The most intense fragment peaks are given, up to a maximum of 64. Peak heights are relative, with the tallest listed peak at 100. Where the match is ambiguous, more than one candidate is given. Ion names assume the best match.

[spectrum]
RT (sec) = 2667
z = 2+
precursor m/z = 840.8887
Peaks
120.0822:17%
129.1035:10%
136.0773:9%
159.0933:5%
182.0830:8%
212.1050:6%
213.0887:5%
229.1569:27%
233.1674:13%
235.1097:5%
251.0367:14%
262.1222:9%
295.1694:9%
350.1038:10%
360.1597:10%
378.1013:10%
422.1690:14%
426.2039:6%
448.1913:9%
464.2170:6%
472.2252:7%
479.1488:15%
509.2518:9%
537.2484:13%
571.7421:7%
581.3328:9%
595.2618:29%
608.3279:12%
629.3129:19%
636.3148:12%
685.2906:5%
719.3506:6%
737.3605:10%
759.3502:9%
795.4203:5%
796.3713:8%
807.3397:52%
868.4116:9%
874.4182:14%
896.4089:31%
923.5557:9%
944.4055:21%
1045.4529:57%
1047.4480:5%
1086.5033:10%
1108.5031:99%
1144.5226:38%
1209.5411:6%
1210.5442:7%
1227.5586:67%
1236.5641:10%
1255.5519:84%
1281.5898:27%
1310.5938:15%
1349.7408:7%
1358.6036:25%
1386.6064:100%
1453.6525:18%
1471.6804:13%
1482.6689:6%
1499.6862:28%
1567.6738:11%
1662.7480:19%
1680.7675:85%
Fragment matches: none
Assignment: none found
Neutral mass: 1679.763 Da

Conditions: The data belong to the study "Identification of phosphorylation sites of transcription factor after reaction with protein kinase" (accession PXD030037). The sample was taken from Malus domestica. The sample: extract: in-gel chymotrypsin digest. Proteins were cut into peptides with chymotrypsin. Mass spectrometer: Q Exactive.